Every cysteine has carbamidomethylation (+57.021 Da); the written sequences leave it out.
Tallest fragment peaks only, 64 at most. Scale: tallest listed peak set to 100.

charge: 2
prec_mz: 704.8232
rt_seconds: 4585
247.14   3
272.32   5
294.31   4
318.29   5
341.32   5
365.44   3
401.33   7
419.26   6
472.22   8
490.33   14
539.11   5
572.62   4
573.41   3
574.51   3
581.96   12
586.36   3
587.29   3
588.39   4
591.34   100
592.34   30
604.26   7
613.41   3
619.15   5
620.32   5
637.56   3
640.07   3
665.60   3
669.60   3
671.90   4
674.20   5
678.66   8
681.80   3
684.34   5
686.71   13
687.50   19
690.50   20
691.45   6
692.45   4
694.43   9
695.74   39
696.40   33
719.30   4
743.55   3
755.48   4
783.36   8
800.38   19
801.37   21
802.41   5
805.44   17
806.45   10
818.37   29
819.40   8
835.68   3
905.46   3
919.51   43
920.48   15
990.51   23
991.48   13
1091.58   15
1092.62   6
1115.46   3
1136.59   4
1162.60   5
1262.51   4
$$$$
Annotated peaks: 294.31 = y2, 591.34 = y5, 690.50 = y6, 805.44 = y7, 919.51 = y8, 990.51 = y9, 1091.58 = y10, 1162.60 = y11, 581.96 = y11++, 247.14 = b2, 318.29 = b3, 419.26 = b4, 490.33 = b5, 604.26 = b6, 719.30 = b7, 818.37 = b8, 1115.46 = b11, 1262.51 = b12, 401.33 = b4-H2O, 472.22 = b5-H2O, 586.36 = b6-H2O, 587.29 = b6-NH3, 800.38 = b8-H2O, 801.37 = b8-NH3, 695.74 = parent-H2O++, 592.34 = y5 M+1, 691.45 = y6 M+1, 802.41 = b8-NH3 M+1, 806.45 = y7 M+1, 819.40 = b8 M+1, 920.48 = y8 M+1, 991.48 = y9 M+1, 1092.62 = y10 M+1
Best hit: MDATANDVPEAFK
Match confidence: 0.99
Elemental formula: C60H93N15O22S
Mass error: -1.5 ppm
Cleavages seen: 9 of 12
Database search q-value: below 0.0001
Precursor neutral mass: 1407.632 Da
Order not fixed by the main ion series: M1-D2, P9-A11

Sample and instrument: Sample from Magallana gigas. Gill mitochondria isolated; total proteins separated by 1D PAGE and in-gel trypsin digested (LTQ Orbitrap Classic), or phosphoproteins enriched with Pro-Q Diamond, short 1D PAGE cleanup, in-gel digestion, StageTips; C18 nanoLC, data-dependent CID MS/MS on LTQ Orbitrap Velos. Experimental condition: material: gill mitochondria; extract: phosphoprotein-enriched mitochondrial proteins. Protein digestion was performed with trypsin. The method of fragmentation was CID. The fragment scans are low resolution (about ±0.5 m/z).